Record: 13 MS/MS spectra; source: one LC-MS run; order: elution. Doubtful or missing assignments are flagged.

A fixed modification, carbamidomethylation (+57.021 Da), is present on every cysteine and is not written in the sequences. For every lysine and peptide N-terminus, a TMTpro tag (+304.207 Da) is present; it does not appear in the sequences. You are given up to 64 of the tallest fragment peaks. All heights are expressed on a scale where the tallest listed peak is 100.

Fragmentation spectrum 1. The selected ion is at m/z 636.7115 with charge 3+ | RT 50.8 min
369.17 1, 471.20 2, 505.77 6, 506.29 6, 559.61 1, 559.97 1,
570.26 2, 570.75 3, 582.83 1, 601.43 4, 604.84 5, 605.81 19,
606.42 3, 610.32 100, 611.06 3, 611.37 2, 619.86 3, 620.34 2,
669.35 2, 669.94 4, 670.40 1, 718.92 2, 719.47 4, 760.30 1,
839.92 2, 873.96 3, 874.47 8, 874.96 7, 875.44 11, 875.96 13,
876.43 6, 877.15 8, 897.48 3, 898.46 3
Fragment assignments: 471.20 y4, 897.48 y8, 505.77 b4^2, 619.86 b6^2
Proposed sequence: KSADEVVVPAQR picked at isotope +1 (75%); else something else (25%)

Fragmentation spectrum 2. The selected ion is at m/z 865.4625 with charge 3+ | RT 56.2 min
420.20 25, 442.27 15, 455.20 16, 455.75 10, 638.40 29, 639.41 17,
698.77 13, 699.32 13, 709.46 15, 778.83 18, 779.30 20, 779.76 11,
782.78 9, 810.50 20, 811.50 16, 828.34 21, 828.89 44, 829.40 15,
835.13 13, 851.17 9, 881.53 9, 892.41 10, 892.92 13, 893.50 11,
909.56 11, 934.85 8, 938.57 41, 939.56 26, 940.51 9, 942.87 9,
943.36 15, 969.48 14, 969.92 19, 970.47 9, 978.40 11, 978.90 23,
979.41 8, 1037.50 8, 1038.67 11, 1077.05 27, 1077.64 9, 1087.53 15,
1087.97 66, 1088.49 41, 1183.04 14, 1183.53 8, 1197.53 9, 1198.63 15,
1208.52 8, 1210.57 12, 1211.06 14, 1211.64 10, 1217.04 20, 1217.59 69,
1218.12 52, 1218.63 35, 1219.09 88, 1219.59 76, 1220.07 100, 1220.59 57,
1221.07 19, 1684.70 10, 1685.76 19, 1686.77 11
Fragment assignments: 442.27 y4, 638.40 y6, 709.46 y7, 810.50 y8, 938.57 y10, 1037.50 y11, 1197.53 y12, 1684.70 y16, 1087.97 y18^2, 420.20 b1, 909.56 b3, 455.20 b3^2, 778.83 b8^2, 828.89 b9^2, 892.92 b11^2, 943.36 b12^2, 978.90 b13^2, 1077.05 b15^2, 1210.57 b18^2, 969.48 b13-H2O^2, 881.53 y9 or a3, 939.56 y10 M+1
Proposed sequence: DGKPCTECVGATAPVPAVR picked at isotope +1 (99%)
Modifications: only the fixed ones
Backbone bonds with an ion: 10 of 18

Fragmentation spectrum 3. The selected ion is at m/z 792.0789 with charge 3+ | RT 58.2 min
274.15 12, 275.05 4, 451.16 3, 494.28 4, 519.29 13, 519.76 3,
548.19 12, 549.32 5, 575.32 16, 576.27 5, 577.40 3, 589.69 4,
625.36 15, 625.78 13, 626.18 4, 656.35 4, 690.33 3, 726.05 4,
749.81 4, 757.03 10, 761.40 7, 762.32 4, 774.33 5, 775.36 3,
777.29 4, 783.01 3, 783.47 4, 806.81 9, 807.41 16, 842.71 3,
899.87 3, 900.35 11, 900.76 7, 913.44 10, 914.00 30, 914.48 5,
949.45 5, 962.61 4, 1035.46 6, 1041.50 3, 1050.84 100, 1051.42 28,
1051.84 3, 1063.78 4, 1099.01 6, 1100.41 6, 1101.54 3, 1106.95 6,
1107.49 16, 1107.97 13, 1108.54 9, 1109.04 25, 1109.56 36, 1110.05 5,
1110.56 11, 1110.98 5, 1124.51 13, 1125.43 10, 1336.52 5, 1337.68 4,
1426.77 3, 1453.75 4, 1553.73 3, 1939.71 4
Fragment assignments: 274.15 y2, 575.32 y5, 690.33 y6, 761.40 y7, 1124.51 y10, 1336.52 y12, 913.44 y14^2, 548.19 b3, 519.29 b5^2, 625.36 b7^2, 807.41 b10^2, 842.71 b11^2, 900.35 b12^2, 949.45 b13^2, 1050.84 b15^2, 1107.49 y10-NH3, 1041.50 b15-H2O^2, 549.32 b3 M+1, 576.27 y5 M+1, 1125.43 y10 M+1, 1337.68 y12 M+1
Proposed sequence: GADGKPDTFDADVSDVR picked at isotope +1 (99%)
Modifications: only the fixed ones
Backbone bonds with an ion: 8 of 16

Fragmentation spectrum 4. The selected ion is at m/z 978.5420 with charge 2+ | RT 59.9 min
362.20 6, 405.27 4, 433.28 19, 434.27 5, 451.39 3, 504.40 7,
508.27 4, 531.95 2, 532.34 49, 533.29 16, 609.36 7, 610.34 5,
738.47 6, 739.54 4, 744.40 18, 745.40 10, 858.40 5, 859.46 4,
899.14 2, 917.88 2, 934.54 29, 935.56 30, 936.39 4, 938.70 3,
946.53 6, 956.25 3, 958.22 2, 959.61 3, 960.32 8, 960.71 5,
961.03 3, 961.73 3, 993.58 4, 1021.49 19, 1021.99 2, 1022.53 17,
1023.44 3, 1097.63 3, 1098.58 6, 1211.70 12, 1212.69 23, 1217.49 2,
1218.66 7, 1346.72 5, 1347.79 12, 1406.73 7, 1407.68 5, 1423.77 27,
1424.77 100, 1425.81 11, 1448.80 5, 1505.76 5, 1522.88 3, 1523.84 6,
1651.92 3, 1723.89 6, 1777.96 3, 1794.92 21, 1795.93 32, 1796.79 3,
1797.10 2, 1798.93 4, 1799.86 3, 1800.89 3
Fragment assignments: 451.39 y1, 508.27 y2, 609.36 y3, 738.47 y4, 934.54 y6, 1097.63 y7, 1211.70 y8, 1423.77 y10, 1522.88 y11, 362.20 b1, 433.28 b2, 532.34 b3, 744.40 b5, 858.40 b6, 1021.49 b7, 1217.49 b9, 1346.72 b10, 1406.73 y10-NH3, 1505.76 y11-NH3, 405.27 a2, 504.40 a3, 993.58 a7, 533.29 b3 M+1, 745.40 b5 M+1, 1407.68 y10-NH3 M+1
Proposed sequence: GAVPDNYPVETGK picked at isotope +1 (80%); else GAVPDN[Deamidated]YPVETGK (20%)
A deamidated peptide is hard to tell from a heavier isotope of the unmodified one.

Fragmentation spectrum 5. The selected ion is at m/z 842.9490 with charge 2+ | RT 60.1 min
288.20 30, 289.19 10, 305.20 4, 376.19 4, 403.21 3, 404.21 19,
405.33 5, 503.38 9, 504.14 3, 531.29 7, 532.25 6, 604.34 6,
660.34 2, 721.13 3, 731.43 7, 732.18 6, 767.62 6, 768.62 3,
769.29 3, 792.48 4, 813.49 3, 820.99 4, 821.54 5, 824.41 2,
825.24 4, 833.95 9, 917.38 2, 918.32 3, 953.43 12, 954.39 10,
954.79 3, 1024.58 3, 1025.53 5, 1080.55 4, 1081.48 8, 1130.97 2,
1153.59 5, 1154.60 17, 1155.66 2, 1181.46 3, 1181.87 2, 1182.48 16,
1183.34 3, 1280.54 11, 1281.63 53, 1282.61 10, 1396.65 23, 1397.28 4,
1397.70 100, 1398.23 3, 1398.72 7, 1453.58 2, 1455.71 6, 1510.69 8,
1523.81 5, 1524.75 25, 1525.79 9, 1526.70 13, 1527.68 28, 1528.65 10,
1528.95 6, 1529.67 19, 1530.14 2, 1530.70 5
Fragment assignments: 288.20 y2, 403.21 y3, 531.29 y5, 660.34 y6, 731.43 y7, 917.38 y9, 1080.55 y10, 1181.46 y11, 1280.54 y12, 404.21 b1, 503.38 b2, 604.34 b3, 824.41 b5, 953.43 b6, 1024.58 b7, 1153.59 b8, 1281.63 b10, 1396.65 b11, 376.19 a1, 405.33 b1 M+1, 1282.61 b10 M+1
Proposed sequence: VVTYGEAEGADLR picked at isotope +1 (99%)
Modifications: only the fixed ones
Backbone bonds with an ion: 10 of 12

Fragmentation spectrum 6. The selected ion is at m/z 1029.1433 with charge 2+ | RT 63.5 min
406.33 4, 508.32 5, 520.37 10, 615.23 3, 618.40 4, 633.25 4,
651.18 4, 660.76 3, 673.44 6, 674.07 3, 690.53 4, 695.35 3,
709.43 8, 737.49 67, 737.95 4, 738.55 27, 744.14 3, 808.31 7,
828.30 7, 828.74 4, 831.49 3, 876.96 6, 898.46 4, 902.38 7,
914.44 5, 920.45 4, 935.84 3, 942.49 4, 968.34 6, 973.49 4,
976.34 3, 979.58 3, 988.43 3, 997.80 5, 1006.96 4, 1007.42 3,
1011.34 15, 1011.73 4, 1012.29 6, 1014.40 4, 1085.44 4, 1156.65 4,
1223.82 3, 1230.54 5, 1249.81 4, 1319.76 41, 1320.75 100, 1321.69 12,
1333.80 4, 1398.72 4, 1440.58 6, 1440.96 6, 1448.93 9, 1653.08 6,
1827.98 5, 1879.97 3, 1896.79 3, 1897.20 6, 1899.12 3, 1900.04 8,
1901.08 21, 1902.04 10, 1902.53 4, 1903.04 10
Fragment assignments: none made
Proposed sequence: no peptide assigned

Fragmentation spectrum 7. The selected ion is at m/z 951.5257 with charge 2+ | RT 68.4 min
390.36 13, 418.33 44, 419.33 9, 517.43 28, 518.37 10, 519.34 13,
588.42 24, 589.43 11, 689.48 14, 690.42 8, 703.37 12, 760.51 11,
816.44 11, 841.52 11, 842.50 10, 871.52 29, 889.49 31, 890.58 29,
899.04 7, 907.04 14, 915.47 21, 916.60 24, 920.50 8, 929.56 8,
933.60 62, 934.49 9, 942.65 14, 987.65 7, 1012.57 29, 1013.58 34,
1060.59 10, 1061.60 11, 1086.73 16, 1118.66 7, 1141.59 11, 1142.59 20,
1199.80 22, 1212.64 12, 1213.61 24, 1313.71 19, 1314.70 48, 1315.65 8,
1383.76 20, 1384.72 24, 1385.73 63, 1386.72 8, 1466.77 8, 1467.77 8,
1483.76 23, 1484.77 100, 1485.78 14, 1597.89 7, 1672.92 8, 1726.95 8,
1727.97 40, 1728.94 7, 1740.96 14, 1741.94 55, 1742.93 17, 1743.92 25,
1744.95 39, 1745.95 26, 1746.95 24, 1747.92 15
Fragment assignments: 841.52 y8, 1012.57 y10, 1141.59 y11, 1212.64 y12, 1313.71 y13, 1384.72 y14, 1483.76 y15, 418.33 b1, 517.43 b2, 689.48 b4, 760.51 b5, 889.49 b6, 1060.59 b8, 1726.95 b15, 1466.77 y15-NH3, 871.52 b6-H2O, 929.56 b7-NH3, 390.36 a1, 588.42 b3 or y5, 419.33 b1 M+1, 518.37 b2 M+1, 690.42 b4 M+1, 1467.77 y15-NH3 M+1
Proposed sequence: IVATAEGNGPVNALDR picked at isotope +1 (75%); else IVATAEGN[Deamidated]GPVNALDR (10%); else IVATAEGNGPVN[Deamidated]ALDR (10%)
A deamidated peptide is hard to tell from a heavier isotope of the unmodified one.

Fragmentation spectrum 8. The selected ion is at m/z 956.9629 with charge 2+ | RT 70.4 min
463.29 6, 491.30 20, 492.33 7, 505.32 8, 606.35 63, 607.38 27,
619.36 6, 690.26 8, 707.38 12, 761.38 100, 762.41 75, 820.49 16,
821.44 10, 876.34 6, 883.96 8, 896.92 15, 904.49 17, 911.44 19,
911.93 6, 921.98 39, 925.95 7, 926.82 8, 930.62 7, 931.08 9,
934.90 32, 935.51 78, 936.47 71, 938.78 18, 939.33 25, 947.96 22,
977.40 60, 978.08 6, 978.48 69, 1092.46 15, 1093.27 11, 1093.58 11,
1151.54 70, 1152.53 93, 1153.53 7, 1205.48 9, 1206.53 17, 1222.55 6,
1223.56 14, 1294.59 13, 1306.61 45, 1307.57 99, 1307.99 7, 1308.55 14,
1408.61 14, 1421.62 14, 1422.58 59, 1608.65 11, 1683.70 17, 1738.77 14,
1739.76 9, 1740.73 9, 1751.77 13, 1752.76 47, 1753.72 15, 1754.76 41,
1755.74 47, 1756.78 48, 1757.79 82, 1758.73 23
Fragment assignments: 505.32 y4, 619.36 y5, 690.26 y6, 761.38 y7, 876.34 y8, 977.40 y9, 1092.46 y10, 1205.48 y11, 1306.61 y12, 1421.62 y13, 491.30 b1, 606.35 b2, 707.38 b3, 820.49 b4, 935.51 b5, 1151.54 b7, 1222.55 b8, 463.29 a1, 492.33 b1 M+1, 607.38 b2 M+1, 821.44 b4 M+1, 1093.27 y10 M+1
Proposed sequence: WDTLDTDAANGCIR picked at isotope +1 (90%); else WDTLDTDAAN[Deamidated]GCIR (10%)
A deamidated peptide is hard to tell from a heavier isotope of the unmodified one.
Modifications: only the fixed ones
Backbone bonds with an ion: 10 of 13

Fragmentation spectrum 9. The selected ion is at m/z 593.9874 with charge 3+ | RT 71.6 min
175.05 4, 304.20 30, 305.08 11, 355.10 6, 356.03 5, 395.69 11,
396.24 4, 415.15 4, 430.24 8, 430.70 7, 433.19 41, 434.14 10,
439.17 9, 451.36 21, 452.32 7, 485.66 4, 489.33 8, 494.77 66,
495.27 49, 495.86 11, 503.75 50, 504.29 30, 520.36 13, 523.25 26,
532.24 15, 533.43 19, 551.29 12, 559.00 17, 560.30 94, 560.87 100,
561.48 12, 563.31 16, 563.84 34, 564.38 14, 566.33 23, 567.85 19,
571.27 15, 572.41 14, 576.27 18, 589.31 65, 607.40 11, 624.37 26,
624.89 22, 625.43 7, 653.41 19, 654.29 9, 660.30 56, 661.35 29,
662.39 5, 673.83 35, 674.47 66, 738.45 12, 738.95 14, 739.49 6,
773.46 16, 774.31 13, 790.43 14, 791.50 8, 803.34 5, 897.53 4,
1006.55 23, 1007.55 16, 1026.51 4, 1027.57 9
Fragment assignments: 175.05 y1, 304.20 y2, 433.19 y3, 532.24 y4, 589.31 y5, 660.30 y6, 773.46 y7, 495.27 y9^2, 489.33 b2, 790.43 b5, 1006.55 b7, 503.75 b7^2, 624.37 b10^2, 673.83 b11^2, 738.45 b12^2, 415.15 y3-H2O, 571.27 y5-H2O, 434.14 y3 M+1, 791.50 b5 M+1, 1007.55 b7 M+1
Proposed sequence: IATAESELAGVEER picked at isotope +1 (99%)
Modifications: only the fixed ones
Backbone bonds with an ion: 9 of 13

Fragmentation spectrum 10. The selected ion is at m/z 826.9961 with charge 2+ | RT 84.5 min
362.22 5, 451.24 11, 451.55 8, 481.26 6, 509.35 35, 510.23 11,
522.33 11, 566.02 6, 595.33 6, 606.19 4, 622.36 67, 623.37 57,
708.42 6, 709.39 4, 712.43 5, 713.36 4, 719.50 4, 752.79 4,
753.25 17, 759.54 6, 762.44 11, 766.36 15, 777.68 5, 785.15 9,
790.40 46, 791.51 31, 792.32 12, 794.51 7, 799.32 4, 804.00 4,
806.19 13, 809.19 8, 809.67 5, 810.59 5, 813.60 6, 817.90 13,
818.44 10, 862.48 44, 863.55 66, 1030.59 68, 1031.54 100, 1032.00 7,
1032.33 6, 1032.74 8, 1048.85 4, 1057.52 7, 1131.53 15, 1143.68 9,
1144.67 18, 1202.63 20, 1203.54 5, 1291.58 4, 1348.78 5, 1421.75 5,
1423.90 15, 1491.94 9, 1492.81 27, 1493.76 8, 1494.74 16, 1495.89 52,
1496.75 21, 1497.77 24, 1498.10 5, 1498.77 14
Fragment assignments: 451.24 y1, 522.33 y2, 708.42 y3, 862.48 y5, 1030.59 y7, 1143.68 y8, 362.22 b1, 509.35 b2, 622.36 b3, 719.50 b4, 790.40 b5, 481.26 a2, 762.44 a5, 818.44 precursor-NH3^2, 510.23 b2 M+1, 709.39 y3 M+1
Proposed sequence: GFLPAPGWAK picked at isotope +1 (99%)
Modifications: only the fixed ones
Backbone bonds with an ion: 8 of 9

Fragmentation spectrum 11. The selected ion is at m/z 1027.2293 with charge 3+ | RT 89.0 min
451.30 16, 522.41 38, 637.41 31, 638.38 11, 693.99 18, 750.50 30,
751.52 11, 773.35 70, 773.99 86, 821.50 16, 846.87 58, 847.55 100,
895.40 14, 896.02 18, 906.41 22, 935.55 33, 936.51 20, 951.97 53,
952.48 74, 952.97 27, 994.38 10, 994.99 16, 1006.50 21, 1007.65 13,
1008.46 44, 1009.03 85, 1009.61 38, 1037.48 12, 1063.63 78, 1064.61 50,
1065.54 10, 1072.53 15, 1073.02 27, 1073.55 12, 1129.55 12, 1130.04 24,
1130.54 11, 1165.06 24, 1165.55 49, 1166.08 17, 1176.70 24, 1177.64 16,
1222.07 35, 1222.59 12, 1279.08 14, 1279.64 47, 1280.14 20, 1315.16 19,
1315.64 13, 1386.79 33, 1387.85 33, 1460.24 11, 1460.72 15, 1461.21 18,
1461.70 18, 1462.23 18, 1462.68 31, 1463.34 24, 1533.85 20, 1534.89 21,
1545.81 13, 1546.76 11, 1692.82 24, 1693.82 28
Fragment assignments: 451.30 y1, 522.41 y2, 637.41 y3, 750.50 y4, 821.50 y5, 935.55 y6, 1006.50 y7, 1063.63 y8, 1176.70 y9, 1386.79 y11, 693.99 y11^2, 1533.85 y12, 1545.81 b7, 773.35 b7^2, 1692.82 b8, 846.87 b8^2, 895.40 b9^2, 952.48 b10^2, 1009.03 b11^2, 1037.48 b12^2, 1073.02 b13^2, 1130.04 b14^2, 1165.55 b15^2, 1222.07 b16^2, 1279.64 b17^2, 1315.16 b18^2, 638.38 y3 M+1, 751.52 y4 M+1, 936.51 y6 M+1, 1007.65 y7 M+1, 1064.61 y8 M+1, 1177.64 y9 M+1, 1387.85 y11 M+1, 1534.89 y12 M+1, 1546.76 b7 M+1, 1693.82 b8 M+1
Proposed sequence: KFEEQCDFPLLGANALDAK picked at isotope +1 (45%); else KFEEQ[Deamidated]CDFPLLGANALDAK (40%); else KFEEQCDFPLLGAN[Deamidated]ALDAK (10%)
A deamidated peptide is hard to tell from a heavier isotope of the unmodified one.

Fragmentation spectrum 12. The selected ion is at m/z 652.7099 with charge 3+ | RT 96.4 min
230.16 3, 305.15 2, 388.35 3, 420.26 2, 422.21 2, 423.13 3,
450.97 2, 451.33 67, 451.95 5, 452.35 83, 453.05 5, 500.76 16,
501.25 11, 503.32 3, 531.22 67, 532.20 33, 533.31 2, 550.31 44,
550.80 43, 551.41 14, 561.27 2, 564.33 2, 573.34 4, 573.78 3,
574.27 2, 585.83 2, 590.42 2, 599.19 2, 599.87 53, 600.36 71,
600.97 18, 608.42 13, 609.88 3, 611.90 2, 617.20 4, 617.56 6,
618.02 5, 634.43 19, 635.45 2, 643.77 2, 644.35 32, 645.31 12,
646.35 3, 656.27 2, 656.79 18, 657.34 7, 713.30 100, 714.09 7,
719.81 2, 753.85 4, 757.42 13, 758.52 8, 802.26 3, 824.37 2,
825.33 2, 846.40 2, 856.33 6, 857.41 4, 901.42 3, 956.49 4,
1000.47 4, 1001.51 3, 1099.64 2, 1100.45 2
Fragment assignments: 531.22 y5, 644.35 y6, 757.42 y7, 856.33 y8, 901.42 b6, 451.33 b6^2, 1000.47 b7, 500.76 b7^2, 1099.64 b8, 550.31 b8^2, 599.87 b9^2, 656.79 b10^2, 713.30 b11^2, 645.31 y6 M+1, 1001.51 b7 M+1
Proposed sequence: LGPDDVVVVLLPDSGR picked at isotope +1 (90%)
Modifications: only the fixed ones
Backbone bonds with an ion: 6 of 15

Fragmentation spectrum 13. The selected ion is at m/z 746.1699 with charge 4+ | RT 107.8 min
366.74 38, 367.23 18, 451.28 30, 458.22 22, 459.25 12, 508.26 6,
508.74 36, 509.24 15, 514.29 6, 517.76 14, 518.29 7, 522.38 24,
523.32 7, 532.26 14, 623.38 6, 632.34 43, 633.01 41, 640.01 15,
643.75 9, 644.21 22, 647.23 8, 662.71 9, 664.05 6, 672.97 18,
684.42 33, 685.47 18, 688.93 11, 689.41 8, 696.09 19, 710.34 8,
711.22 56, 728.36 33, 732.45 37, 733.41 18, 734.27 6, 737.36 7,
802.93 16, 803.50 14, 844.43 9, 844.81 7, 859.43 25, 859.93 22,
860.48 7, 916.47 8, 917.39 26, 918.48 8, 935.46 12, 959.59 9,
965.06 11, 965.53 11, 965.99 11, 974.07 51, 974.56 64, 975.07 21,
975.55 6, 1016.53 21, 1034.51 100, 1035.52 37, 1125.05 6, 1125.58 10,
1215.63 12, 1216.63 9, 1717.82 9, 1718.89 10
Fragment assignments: 451.28 y1, 522.38 y2, 732.45 y4, 366.74 y4^2, 632.34 y9^2, 688.93 y10^2, 974.56 y15^2, 935.46 b6, 1034.51 b7, 517.76 b7^2, 672.97 b10^2, 802.93 b12^2, 1717.82 b13, 859.43 b13^2, 1125.58 b18^2, 623.38 y9-H2O^2, 916.47 y14-H2O^2, 965.06 y15-H2O^2, 917.39 b6-H2O, 1016.53 b7-H2O, 737.36 b11-H2O^2, 523.32 y2 M+1, 918.48 b6-H2O M+1, 1035.52 b7 M+1, 1718.89 b13 M+1
Proposed sequence: ELDADSVPVNFLIPFEGTPLAK picked at isotope +1 (90%)
Modifications: only the fixed ones
Backbone bonds with an ion: 8 of 21

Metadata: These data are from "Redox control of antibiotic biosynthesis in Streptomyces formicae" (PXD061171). The biological material was derived from Streptomyces formicae. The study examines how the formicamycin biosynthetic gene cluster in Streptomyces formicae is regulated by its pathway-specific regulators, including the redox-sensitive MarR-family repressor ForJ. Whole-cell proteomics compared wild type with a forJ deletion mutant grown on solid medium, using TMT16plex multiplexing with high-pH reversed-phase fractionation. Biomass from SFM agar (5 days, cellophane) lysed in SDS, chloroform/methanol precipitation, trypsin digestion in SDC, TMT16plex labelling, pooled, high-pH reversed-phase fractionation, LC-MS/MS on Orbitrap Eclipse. Recorded for this sample: material: whole-cell biomass; medium: SFM agar; time: 5 days growth. enzyme=trypsin. Instrument: Orbitrap Eclipse (fragmentation by CID). MS2 resolution: low (0.5 m/z tolerance).